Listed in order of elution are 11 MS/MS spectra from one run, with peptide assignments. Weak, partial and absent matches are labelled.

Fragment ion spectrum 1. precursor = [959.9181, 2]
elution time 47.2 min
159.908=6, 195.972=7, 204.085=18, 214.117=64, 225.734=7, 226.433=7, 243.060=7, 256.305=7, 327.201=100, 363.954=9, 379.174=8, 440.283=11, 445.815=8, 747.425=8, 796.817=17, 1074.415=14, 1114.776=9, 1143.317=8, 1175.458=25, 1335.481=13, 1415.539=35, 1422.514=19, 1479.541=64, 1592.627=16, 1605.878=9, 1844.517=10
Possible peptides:
1. [Carbamidomethyl]-VGLIGSC[Carbamidomethyl]TNSSYEDM[Oxidation]GR | 0.70
Labelled peaks:
b2: 214.12
b3: 327.20
y3: 379.17
b4: 440.28
y14++: 796.82
y9: 1074.42
y10: 1175.46
y11: 1335.48
y13-CH4SO: 1415.54
y12: 1422.51
y13: 1479.54
y14: 1592.63

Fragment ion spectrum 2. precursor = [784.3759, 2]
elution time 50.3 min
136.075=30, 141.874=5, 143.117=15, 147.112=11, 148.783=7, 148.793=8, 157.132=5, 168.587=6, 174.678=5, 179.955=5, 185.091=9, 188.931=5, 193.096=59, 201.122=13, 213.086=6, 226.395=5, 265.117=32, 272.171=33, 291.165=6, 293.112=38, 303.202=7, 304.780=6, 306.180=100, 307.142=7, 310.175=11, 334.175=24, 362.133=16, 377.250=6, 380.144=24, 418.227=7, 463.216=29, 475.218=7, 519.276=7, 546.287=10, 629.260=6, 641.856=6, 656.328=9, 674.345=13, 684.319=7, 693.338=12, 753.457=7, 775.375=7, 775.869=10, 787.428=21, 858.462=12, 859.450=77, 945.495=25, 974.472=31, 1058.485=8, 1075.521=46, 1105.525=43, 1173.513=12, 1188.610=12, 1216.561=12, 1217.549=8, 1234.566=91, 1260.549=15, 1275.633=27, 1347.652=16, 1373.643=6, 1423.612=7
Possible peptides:
1. YESLTDPSK[Formyl]LDSGK | 0.90
Labelled peaks:
Imm-Y: 136.08
y1: 147.11
a2: 265.12
y3: 291.17
b2: 293.11
b3-H2O: 362.13
b3: 380.14
b4-H2O: 475.22
y5: 519.28
prec-H2O++: 775.38
prec-NH3++: 775.87
y8: 859.45
y9: 974.47
y10-NH3: 1058.49
y10: 1075.52
y11: 1188.61
b11-NH3: 1260.55
y12: 1275.63

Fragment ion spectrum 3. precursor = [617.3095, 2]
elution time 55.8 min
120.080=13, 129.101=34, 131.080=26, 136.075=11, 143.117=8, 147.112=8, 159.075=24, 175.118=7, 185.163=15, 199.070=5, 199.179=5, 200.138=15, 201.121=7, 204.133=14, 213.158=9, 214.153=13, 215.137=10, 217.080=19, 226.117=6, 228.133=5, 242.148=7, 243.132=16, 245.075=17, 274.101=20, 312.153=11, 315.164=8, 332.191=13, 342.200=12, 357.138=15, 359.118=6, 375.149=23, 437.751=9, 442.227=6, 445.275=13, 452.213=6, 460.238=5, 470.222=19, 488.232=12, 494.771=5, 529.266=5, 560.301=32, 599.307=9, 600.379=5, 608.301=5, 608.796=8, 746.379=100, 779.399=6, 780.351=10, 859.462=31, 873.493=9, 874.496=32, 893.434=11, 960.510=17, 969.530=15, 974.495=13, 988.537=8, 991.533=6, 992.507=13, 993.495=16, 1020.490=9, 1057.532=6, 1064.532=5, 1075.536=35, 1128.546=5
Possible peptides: not identified

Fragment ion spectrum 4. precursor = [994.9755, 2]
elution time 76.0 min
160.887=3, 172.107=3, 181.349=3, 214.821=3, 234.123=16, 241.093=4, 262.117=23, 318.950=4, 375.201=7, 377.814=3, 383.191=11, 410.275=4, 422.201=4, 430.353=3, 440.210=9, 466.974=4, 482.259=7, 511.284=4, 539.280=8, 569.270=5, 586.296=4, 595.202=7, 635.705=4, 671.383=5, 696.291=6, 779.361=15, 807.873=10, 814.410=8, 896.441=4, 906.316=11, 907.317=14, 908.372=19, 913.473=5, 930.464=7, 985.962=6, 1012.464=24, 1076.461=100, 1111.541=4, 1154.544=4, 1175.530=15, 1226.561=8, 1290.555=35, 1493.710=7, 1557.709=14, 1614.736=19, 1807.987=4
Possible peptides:
1. [Carbamidomethyl]-GFIGPGIDVPAPDM[Oxidation]STGER | 0.65
Labelled peaks:
a2: 234.12
b2: 262.12
b3: 375.20
int PGID: 383.19
int PGIDV: 482.26
b6: 586.30
y6: 696.29
y15++: 779.36
y16++: 807.87
b8: 814.41
y8: 908.37
b9: 913.47
prec-H2O++: 985.96
y10-CH4SO: 1012.46
y10: 1076.46
y11: 1175.53
y12-CH4SO: 1226.56
y12: 1290.56
y15-CH4SO: 1493.71
y15: 1557.71
y16: 1614.74

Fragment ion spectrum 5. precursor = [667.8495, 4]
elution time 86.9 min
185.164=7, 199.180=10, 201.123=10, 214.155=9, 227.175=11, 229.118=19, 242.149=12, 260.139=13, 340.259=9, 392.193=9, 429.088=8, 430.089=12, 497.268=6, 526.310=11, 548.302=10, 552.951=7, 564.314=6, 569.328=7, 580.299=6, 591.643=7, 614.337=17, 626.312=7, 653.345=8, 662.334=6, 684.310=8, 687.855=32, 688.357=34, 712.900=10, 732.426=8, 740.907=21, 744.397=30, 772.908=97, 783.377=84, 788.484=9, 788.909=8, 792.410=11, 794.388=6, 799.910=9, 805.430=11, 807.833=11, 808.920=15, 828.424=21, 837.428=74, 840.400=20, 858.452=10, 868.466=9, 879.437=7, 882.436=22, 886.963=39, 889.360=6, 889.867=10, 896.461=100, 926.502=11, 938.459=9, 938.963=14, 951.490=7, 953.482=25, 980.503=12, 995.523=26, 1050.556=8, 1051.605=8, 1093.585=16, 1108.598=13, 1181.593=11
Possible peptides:
1. VIHDNFGIVEGLM[Oxidation]TTVH[Carbamidomethyl]AITATQK | 0.40
Labelled peaks:
a2: 185.16
int TV: 201.12
int VE: 229.12
b7++: 392.19
y5: 548.30
y16+++: 591.64
y11++: 614.34
y12++: 687.86
y12++ M+1: 688.36
y7: 732.43
y14-CH4SO++: 740.91
y13++: 744.40
y14++: 772.91
b7: 783.38
y15-CH4SO++: 805.43
y15-H2O++: 828.42
y15++: 837.43
a8: 868.47
b8-NH3: 879.44
y16++: 886.96
b8: 896.46
y8: 926.50
b9: 995.52
b11: 1181.59

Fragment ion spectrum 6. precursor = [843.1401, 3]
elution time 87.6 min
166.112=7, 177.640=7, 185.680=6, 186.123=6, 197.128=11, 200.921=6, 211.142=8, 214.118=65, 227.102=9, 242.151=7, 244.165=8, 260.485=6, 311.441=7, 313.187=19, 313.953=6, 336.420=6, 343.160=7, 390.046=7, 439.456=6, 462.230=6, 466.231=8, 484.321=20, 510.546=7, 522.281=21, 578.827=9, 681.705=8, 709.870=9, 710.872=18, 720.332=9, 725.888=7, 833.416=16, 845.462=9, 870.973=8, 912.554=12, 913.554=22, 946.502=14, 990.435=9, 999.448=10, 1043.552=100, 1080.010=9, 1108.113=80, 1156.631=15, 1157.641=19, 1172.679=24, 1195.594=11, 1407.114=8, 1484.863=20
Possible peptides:
1. VNVPVIGGHAGK[Formyl]TIIPLISQC[Carbamidomethyl]TPK | 0.35
Labelled peaks:
a2: 186.12
int VP: 197.13
int IP: 211.14
b2: 214.12
y2: 244.17
b3: 313.19
y9++: 522.28
y10++: 578.83
y6: 720.33
y7: 833.42
y8: 946.50
y9: 1043.55
y21++: 1108.11
y10: 1156.63
b12: 1157.64
b15: 1484.86

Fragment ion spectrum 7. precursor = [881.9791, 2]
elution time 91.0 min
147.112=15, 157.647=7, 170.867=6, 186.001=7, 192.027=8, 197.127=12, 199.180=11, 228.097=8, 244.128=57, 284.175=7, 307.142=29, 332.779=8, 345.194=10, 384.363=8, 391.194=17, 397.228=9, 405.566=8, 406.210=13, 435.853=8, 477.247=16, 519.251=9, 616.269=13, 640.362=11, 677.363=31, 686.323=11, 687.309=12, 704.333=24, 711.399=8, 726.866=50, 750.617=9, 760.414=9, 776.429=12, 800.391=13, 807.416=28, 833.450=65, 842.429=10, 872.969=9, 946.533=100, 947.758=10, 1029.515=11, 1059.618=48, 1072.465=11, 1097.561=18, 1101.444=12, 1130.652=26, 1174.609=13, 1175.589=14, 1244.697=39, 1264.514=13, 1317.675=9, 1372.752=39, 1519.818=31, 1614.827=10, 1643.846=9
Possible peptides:
1. SK[Formyl]FGANAILGVSLAVC[Carbamidomethyl]K | 0.90
Labelled peaks:
y1: 147.11
b2: 244.13
y2: 307.14
b3: 391.19
y3: 406.21
y4: 477.25
b5: 519.25
b6-NH3: 616.27
y6: 677.36
b7-H2O: 686.32
b7-NH3: 687.31
b7: 704.33
y15++: 760.41
y7: 776.43
b8-NH3: 800.39
y8: 833.45
prec-H2O++: 872.97
y9: 946.53
y10: 1059.62
y11: 1130.65
y12: 1244.70
y14: 1372.75
y15: 1519.82

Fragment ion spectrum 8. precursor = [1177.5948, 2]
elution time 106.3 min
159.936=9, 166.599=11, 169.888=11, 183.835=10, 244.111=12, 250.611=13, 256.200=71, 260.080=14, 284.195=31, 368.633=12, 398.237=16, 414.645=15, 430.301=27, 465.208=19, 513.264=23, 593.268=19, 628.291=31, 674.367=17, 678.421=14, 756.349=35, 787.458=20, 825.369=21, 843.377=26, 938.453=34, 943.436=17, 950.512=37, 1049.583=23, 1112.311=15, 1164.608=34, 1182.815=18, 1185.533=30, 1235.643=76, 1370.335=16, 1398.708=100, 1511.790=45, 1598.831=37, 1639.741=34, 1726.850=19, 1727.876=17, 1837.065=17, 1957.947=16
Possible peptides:
1. [Carbamidomethyl]-IINDDQSLYADVYLEDGLIK | 0.75
Labelled peaks:
a2: 256.20
b2: 284.20
b3: 398.24
y4: 430.30
b4: 513.26
b5: 628.29
y6: 674.37
b6: 756.35
y7: 787.46
b7-H2O: 825.37
b7: 843.38
b8-H2O: 938.45
y8: 950.51
y9: 1049.58
y10: 1164.61
y11: 1235.64
y12: 1398.71
y13: 1511.79
y14: 1598.83

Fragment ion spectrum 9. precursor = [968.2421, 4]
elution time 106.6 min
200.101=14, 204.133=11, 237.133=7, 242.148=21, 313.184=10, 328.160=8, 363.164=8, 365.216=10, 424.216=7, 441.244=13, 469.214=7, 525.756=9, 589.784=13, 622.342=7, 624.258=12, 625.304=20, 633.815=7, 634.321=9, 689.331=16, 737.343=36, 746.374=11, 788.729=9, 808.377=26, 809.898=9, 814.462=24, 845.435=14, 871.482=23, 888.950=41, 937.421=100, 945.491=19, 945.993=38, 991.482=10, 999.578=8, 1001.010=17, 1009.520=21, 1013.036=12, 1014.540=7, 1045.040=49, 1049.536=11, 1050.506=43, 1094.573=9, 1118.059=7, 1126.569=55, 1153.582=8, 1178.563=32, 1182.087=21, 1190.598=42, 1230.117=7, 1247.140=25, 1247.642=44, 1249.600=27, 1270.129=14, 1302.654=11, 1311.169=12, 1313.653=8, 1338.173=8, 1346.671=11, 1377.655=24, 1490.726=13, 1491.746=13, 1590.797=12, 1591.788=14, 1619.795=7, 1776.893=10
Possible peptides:
1. VHEEEIAELQAQIQYAQISVEM[Oxidation]DVTKPDLSAALK[Carbamidomethyl] | 0.45
2. VHEEEIAELQAQIQYAQISVEM[Oxidation]DVTK[Carbamidomethyl]PDLSAALK | 0.15
3. VHEEEIAELQAQIQYAQISVEM[Oxidation]DVTKPD[Carbamidomethyl]LSAALK | 0.10
The peaks do not settle the modification site.
Labelled peaks for the leading candidate:
int QA: 200.10
y1: 204.13
b2: 237.13
int LQ: 242.15
int LQA: 313.18
int QAQ: 328.16
int QYA: 363.16
int LQAQ: 441.24
b8++: 469.21
b9++: 525.76
b10++: 589.78
b5: 624.26
b11++: 625.30
b12++: 689.33
b6: 737.34
b7: 808.38
b14++: 809.90
y15++: 845.44
y8: 871.48
y16++: 888.95
b8: 937.42
y17++: 945.49
y17++ M+1: 945.99
y9: 999.58
y18-NH3++: 1001.01
y18++: 1009.52
y19-CH4SO++: 1013.04
y19++: 1045.04
b9: 1050.51
y20-CH4SO++: 1094.57
y20-NH3++: 1118.06
y20++: 1126.57
b10: 1178.56
y21-NH3++: 1182.09
y21++: 1190.60
y22++: 1247.14
y22++ M+1: 1247.64
b11: 1249.60
y23-NH3++: 1302.65
y23++: 1311.17
y24-NH3++: 1338.17
b12: 1377.66
b13: 1490.73
y14: 1590.80
y14 M+1: 1591.79
y16: 1776.89

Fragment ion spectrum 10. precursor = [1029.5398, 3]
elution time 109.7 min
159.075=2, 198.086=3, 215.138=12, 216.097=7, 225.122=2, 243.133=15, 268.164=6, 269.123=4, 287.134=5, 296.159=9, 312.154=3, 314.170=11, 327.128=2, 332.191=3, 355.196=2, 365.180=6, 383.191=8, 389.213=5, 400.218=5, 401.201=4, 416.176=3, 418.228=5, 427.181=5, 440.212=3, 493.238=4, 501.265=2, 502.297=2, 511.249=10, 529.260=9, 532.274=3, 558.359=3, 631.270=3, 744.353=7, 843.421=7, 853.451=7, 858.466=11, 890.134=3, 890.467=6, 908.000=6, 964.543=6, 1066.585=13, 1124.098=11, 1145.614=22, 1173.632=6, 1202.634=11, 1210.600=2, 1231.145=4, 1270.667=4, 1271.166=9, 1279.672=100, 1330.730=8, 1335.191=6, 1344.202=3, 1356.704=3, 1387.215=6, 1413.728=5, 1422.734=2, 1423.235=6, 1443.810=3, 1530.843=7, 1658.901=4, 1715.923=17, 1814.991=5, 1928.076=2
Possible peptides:
1. ELASQPDVDGFLVGGASLK[Carbamidomethyl]PEFVDIINAK | 0.50
2. ELASQPDVDGFLVGGASLKPE[Carbamidomethyl]FVDIINAK | 0.10
3. ELASQPDVDGFLVGGASLKPEFVD[Carbamidomethyl]IINAK | 0.10
The peaks do not settle the modification site.
Labelled peaks for the leading candidate:
int AS: 159.08
int SQ-H2O: 198.09
a2: 215.14
int SQ: 216.10
b2-H2O: 225.12
b2: 243.13
int ASQ-H2O: 269.12
int ASQ: 287.13
b3-H2O: 296.16
int PDV: 312.15
b3: 314.17
y3: 332.19
b4-H2O: 383.19
int LASQ: 400.22
b4: 401.20
int PDVD: 427.18
int QPDV: 440.21
a5: 501.27
b5-H2O: 511.25
b5: 529.26
y5: 558.36
int PDVDGF: 631.27
y16++: 858.47
y17++: 908.00
y18++: 964.54
y20++: 1066.59
y21++: 1124.10
y10: 1145.61
y22++: 1173.63
y23++: 1231.15
y24-H2O++: 1270.67
y24-NH3++: 1271.17
y24++: 1279.67
y11: 1330.73
y25-NH3++: 1335.19
y26++: 1387.22
y27-H2O++: 1413.73
y27++: 1422.73
y27++ M+1: 1423.24
y12: 1443.81
y13: 1530.84
y15: 1658.90
y16: 1715.92
y17: 1814.99
y18: 1928.08

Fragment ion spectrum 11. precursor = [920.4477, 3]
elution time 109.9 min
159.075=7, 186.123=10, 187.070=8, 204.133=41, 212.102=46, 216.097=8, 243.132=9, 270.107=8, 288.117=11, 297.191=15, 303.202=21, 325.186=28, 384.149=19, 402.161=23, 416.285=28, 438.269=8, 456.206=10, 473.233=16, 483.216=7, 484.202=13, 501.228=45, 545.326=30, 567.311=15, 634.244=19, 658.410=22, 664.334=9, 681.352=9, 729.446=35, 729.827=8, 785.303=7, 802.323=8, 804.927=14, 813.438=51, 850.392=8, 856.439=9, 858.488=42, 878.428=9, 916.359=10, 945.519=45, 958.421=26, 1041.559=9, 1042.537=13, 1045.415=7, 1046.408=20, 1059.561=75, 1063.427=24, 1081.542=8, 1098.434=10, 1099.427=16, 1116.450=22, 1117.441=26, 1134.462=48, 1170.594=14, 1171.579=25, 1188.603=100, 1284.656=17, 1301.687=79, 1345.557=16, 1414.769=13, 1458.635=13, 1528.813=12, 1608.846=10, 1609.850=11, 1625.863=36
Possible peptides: none found

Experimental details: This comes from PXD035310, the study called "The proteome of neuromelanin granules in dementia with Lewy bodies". Derived from Homo sapiens. Exploratory study of the proteome of neuromelanin granules and the surrounding substantia nigra tissue, isolated by laser microdissection from post-mortem brains of dementia with Lewy bodies cases and healthy controls. Global label-free data-dependent proteomics was validated by targeted parallel reaction monitoring. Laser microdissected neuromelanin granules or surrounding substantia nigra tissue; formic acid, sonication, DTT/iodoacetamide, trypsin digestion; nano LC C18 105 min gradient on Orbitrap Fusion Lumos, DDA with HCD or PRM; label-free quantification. Digestion was done with trypsin. The peptide ions were fragmented by HCD; the mass spectrometer was Orbitrap Fusion Lumos.